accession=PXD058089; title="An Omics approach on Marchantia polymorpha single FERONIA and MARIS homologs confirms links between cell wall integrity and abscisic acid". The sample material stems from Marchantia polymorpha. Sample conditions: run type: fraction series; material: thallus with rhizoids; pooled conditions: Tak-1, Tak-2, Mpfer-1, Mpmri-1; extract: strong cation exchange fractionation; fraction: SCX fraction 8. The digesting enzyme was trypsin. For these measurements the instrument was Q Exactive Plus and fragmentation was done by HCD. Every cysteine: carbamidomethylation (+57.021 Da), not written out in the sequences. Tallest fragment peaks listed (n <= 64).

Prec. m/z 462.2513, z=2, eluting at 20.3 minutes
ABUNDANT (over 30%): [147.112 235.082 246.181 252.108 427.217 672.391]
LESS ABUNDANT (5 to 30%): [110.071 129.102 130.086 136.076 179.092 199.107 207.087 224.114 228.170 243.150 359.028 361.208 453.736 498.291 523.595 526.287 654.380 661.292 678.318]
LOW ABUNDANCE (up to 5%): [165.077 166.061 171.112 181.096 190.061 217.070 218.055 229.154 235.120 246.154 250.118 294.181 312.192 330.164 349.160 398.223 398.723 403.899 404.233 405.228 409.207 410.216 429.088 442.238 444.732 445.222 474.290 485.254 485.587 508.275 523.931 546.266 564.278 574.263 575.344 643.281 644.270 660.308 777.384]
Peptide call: NHPTLDVK
Reliability: 99%
Other contenders: none
Modified residues: none; Molecular formula: C40H66N12O13; Calculated mass: 922.4872 Da; Error: +0.9 ppm; Share of listed intensity explained: 81%; Bond coverage: 7 of 7; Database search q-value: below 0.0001; Organism: Marchantia polymorpha; Order not fixed by the main ion series: none
Assigned peaks: y1 (147.112); y2 (246.181); y3 (361.208); y4 (474.290); y5 (575.344); y6 (672.391); y7 2+ (405.228); b2 (252.108); b3 (349.160); b6 (678.318); b7 (777.384); y1-H2O (129.102); y1-NH3 (130.086); y2-H2O (228.170); y2-NH3 (229.154); y6-H2O (654.380); b2-NH3 (235.082); b5-NH3 (546.266); b6-H2O (660.308); b6-NH3 (661.292); a2 (224.114); precursor-NH3 2+ (453.736); internal PT-CO (171.112); internal PT-H2O (181.096); internal PT (199.107); internal HP (235.120); internal PTL-H2O (294.181); internal PTL (312.192); internal TLD (330.164); internal PTLD (427.217); internal PTLDV (526.287); H immonium (110.071)